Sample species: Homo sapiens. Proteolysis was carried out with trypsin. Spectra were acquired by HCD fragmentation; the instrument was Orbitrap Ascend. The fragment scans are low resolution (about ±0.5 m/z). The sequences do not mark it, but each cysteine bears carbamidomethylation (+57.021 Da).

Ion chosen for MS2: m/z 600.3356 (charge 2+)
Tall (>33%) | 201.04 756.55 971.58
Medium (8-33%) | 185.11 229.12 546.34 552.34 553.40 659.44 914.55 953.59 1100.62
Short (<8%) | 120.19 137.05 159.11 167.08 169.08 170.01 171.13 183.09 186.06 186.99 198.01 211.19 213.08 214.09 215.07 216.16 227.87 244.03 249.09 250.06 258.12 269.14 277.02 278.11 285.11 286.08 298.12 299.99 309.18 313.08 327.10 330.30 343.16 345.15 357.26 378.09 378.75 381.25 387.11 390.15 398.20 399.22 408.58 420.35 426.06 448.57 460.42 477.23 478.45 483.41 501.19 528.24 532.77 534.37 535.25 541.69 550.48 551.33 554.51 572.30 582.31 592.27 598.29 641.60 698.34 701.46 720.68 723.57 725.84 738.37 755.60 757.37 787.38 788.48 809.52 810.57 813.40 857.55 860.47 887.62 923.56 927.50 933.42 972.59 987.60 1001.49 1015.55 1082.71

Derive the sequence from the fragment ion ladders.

Precursor neutral mass is 1198.657 Da (m/z 600.3356, charge state 2+).

Take water plus a proton (19.018) as the start and read the y series from the C-terminus:
y ion 185.11: +166.09 = a gap of unknown composition
y ion 399.22: +214.11 = a mass that would fit D + V, or L/I + T
y ion 546.34: +147.12 = F
y ion 659.44: +113.10 = L/I
y ion 756.55: +97.11 = P
y ion 857.55: +101.00 = T
y ion 914.55: +57.00 = G
y ion 971.58: +57.03 = G
y ion 1100.62: +129.04 = E
Last y ion to whole peptide (MH+): 99.04 = V

b ladder (N-terminus first), start = proton (1.007):
b2 229.12: +228.11 = a mass that would fit D + L/I, or E + V, or M + P, or N + N
b3 286.08: +56.96 = G
b4 343.16: +57.08 = G
b ion 1015.55: +672.39 = a gap of unknown composition
Mass difference, last b ion to MH+ minus H2O: 166.10 = a gap of unknown composition

That gives VEGGTPLF(214.11 Da)(166.09 Da); these steps do not settle the rest. L is written for L/I.

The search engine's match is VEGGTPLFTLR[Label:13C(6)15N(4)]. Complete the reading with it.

- TL: calculated 214.132, observed 214.11
- R[Label:13C(6)15N(4)]: calculated 166.109, observed 166.09
The peptide's calculated mass is 1198.659 Da.

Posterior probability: 99%
Annotation: y9 = 971.58; y6 = 756.55; a2 = 201.04; y10 = 1100.62; b2 = 229.12; y4 = 546.34; y9-H2O = 953.59; y8 = 914.55; y1 = 185.11; y5 = 659.44; y3 = 399.22; y7 = 857.55; y9 isotope = 972.59; y6(2+) = 378.75; b2-H2O = 211.19; y6 isotope = 757.37; b3 = 286.08; y10-H2O = 1082.71; a10 = 987.60; b10 = 1015.55; b4 = 343.16; immonium F = 120.19; y3-H2O = 381.25